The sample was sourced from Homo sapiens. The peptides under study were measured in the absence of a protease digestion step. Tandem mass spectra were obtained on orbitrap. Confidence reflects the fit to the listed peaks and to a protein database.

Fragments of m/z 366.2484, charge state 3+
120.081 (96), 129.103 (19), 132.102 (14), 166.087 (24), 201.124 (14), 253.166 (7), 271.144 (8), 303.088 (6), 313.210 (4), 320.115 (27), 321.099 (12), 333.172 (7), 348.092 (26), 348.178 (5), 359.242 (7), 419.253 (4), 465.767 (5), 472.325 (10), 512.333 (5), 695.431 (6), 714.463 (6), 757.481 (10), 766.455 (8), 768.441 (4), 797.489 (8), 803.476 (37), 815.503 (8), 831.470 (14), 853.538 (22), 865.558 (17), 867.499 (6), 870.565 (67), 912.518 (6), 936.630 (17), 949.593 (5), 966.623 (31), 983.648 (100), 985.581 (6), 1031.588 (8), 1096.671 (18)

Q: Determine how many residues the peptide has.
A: Residues: 9.

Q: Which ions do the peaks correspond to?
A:
- y1+, 132.102
- y3+, 359.242
- y4+, 472.325
- y6+, 714.463
- y7+, 870.565
- y8+, 983.648
- b5++, 313.210
- y7-NH3+, 853.538
- y8-NH3+, 966.623
- internal IRNK, 512.333

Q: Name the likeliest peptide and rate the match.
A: IIRNKIRAI [almost certain]

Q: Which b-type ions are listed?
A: b5.

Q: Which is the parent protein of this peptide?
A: Serine/threonine-protein phosphatase 2B catalytic subunit beta isoform (PPP3CB, P16298), residues 404 to 412 (not unique: other genes encoding it, 1).

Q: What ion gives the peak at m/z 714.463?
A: m/z 714.463 is y6+: the last 6 residues (NKIRAI), charge 1+.

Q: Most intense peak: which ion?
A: That's y8+ at m/z 983.648, in other words the last 8 residues (IRNKIRAI), charge 1+.